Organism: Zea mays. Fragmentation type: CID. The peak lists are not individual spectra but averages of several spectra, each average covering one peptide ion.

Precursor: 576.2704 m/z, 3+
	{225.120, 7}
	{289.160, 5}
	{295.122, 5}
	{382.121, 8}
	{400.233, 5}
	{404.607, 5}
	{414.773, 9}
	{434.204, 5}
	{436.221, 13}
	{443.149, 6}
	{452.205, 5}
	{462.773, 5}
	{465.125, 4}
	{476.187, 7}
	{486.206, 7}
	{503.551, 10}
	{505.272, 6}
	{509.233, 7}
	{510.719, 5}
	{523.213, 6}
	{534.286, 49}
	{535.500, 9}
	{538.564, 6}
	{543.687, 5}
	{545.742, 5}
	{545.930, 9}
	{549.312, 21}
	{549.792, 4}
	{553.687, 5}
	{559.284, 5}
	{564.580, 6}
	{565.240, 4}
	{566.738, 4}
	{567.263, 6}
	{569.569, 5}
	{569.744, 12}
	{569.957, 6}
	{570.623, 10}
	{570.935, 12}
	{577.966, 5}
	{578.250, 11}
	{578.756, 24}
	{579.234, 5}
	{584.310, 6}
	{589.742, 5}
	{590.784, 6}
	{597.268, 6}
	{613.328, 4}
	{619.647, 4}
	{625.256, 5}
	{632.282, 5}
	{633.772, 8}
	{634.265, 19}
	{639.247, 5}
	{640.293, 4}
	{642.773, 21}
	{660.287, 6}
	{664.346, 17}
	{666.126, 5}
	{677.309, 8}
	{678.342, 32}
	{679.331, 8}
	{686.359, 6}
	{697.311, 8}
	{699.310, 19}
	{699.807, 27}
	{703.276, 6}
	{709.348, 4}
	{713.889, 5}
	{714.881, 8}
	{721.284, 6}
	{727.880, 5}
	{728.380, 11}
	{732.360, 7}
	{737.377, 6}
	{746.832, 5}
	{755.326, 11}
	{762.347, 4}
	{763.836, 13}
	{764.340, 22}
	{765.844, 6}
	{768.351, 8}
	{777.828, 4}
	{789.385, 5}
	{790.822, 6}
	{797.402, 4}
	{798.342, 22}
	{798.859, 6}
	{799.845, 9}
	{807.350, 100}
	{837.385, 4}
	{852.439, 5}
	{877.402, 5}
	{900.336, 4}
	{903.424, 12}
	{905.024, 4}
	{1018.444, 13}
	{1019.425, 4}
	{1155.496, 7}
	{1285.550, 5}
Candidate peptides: {"LSEIEHDGC[Carbamidomethyl]HLFNR": "almost certain, 99%"}
Mods: carbamidomethylation on C9
Formula: C73H111N23O24S
Theoretical neutral mass: 1725.7893 Da
Stretches of unproven order: G8-C9, N13-R14
What each peak is:
y2: 289.160
y3: 436.221
y7^2: 452.205
internal-EIEH: 509.233
y13^3: 538.564
y4: 549.312
y9-NH3^2: 569.744
y9^2: 578.250
b10^2: 589.742
y10-H2O^2: 633.772
y10-NH3^2: 634.265
y10^2: 642.773
y5: 686.359
y11^2: 699.310
y11^2 isotope: 699.807
b6: 709.348
y12-NH3^2: 755.326
y12^2: 763.836
y12^2 isotope: 764.340
y13-H2O^2: 798.342
y13-NH3^2: 798.859
y13^2: 807.350
y7: 903.424
y8: 1018.444
y9: 1155.496